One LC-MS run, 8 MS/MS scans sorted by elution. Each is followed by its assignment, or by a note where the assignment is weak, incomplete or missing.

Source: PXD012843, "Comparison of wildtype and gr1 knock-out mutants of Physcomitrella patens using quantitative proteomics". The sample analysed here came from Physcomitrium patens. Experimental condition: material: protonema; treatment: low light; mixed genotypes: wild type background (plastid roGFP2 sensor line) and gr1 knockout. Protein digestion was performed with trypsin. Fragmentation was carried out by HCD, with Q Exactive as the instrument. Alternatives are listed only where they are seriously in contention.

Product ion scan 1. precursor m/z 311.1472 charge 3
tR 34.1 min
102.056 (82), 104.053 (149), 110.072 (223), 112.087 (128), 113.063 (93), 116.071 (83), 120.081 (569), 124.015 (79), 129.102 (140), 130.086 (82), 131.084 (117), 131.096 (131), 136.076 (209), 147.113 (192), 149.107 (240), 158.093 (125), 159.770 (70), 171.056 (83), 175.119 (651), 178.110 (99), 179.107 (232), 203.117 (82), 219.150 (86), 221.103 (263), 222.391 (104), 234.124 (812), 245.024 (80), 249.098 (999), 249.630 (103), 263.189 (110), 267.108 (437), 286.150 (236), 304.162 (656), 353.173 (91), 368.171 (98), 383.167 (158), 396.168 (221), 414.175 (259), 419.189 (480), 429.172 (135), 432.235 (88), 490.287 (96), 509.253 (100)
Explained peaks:
mz,ion
175.12,y1 +R
304.16,y2 +E
419.19,y3 +D
267.11,b2 +EH
414.18,b3 +F
158.09,y1-17
286.15,y2-18
249.10,b2-18
396.17,b3-18
102.06,a1
110.07,H immonium
112.09,R-17 immonium
120.08,F immonium
Peptide candidates:
1. EHFVDER - 0.80
2. anything else - 0.20

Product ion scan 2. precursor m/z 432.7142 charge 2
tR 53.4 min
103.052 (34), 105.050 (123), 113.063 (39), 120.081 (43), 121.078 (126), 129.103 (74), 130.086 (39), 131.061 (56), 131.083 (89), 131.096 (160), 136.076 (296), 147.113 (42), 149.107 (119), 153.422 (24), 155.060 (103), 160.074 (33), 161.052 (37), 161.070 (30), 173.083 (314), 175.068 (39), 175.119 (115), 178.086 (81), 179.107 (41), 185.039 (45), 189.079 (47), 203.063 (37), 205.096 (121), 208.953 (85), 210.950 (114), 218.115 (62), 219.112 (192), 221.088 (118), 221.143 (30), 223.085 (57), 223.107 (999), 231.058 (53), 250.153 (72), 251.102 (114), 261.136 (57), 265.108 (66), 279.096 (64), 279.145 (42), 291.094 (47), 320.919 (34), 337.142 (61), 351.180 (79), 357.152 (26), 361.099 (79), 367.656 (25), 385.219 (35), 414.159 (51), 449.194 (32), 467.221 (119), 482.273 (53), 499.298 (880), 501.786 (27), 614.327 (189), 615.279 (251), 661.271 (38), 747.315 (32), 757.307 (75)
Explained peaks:
mz,ion
175.12,y1 +R
499.30,y4 +LNP
250.15,y4^2
614.33,y5 +D
351.18,y6^2 +S
251.10,b2 +YS
482.27,y4-17
223.11,a2
136.08,Y immonium
Peptide candidates:
1. YSDLNPR - 0.25
2. anything else - 0.75

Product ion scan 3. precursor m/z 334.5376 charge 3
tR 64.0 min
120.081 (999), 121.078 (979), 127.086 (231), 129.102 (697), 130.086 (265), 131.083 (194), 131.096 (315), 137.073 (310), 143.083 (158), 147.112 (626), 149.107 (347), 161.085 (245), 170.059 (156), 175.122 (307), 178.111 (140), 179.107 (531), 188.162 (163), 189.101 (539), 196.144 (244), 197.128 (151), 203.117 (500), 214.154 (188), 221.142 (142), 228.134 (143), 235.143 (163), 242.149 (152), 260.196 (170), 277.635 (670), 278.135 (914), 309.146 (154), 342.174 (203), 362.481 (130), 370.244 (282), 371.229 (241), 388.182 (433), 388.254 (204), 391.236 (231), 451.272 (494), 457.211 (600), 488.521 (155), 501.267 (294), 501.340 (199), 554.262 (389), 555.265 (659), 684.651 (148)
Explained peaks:
mz,ion
147.11,y1 +K
260.20,y2 +I
388.25,y3 +Q
501.34,y4 +I
388.18,b4
501.27,b5 +L
129.10,y1-18
130.09,y1-17
370.24,y3-18
371.23,y3-17
Peptide candidates:
1. KGSDLIQIK - 0.95

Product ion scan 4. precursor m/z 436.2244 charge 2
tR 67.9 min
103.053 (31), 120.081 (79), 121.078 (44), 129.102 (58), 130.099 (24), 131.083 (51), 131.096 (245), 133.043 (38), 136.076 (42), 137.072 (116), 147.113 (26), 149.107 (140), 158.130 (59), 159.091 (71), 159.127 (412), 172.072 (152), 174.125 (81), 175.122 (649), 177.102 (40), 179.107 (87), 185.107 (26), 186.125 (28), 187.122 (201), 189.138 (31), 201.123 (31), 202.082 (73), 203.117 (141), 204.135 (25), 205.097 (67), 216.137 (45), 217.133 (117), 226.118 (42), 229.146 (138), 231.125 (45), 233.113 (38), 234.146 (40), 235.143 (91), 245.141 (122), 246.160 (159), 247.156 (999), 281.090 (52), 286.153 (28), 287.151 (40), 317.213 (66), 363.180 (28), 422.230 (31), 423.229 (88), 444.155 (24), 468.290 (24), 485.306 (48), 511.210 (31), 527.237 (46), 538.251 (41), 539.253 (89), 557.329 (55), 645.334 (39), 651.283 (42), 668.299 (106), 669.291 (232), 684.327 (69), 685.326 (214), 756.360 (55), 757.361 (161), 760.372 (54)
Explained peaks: -
Peptide candidates: unassigned

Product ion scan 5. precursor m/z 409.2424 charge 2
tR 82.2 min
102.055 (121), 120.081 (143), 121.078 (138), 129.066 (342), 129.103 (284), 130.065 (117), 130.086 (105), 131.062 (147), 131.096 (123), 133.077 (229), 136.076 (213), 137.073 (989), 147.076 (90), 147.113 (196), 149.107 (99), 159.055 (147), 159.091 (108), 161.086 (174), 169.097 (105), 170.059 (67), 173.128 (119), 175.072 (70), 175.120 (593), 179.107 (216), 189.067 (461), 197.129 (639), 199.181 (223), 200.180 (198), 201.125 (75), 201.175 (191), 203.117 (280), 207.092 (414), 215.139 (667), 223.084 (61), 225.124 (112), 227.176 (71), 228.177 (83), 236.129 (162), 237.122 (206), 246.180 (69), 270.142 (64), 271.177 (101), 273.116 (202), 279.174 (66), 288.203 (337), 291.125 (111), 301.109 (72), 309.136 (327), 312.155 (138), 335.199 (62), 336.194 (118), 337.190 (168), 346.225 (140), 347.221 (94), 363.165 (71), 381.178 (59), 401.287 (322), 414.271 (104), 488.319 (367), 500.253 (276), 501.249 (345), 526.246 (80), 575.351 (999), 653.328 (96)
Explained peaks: -
Peptide candidates: unidentified

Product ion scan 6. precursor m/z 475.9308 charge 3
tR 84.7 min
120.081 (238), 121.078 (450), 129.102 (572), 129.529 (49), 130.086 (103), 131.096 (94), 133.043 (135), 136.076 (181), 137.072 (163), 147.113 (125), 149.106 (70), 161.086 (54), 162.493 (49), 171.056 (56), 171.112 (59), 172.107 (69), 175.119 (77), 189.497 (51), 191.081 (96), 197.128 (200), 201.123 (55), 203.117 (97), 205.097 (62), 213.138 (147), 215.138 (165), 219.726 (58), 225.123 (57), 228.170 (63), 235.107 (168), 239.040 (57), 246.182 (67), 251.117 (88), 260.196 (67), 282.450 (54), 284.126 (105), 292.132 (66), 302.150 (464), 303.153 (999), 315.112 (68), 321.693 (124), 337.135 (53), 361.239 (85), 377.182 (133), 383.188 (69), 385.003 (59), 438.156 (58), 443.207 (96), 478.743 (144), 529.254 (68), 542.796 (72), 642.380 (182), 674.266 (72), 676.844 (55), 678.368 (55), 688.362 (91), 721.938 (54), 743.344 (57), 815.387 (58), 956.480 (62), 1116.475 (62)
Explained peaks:
mz,ion
147.11,y1 +K
260.20,y2 +L
642.38,y6
321.69,y6^2
956.48,y9 +PGC(+57.02)
478.74,y9^2
542.80,y10^2 +K
129.10,y1-18
130.09,y1-17
225.12,b2-18
215.14,a2
133.04,C(cam) immonium
Peptide candidates:
1. EIVKPGC(+57.02)PGEVLK - 0.90

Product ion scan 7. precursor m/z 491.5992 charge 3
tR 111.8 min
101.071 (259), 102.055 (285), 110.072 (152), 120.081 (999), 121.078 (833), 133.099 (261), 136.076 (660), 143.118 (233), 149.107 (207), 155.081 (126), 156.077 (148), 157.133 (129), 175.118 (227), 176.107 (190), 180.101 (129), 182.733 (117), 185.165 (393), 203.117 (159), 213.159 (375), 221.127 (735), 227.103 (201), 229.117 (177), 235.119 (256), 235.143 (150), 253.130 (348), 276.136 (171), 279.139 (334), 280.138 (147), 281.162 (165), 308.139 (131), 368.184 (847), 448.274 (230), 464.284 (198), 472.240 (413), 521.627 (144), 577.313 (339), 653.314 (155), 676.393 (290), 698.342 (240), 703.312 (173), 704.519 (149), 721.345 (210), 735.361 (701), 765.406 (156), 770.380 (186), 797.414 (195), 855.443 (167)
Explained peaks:
mz,ion
448.27,y4
577.31,y5 +E
676.39,y6 +V
472.24,b4
698.34,b6 +PE
797.41,b7 +V
102.06,E immonium
Peptide candidates:
1. KEDVPEVVETLSK - 0.60
2. anything else - 0.40

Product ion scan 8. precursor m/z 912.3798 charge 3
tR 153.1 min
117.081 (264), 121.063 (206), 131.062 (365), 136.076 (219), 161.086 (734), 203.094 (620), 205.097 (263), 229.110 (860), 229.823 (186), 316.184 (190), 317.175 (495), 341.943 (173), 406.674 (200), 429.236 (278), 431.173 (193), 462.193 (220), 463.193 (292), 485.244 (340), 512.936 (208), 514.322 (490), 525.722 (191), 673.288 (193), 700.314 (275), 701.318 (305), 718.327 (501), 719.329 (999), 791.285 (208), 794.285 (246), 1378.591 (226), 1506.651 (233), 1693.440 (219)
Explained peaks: -
Peptide candidates: no peptide assigned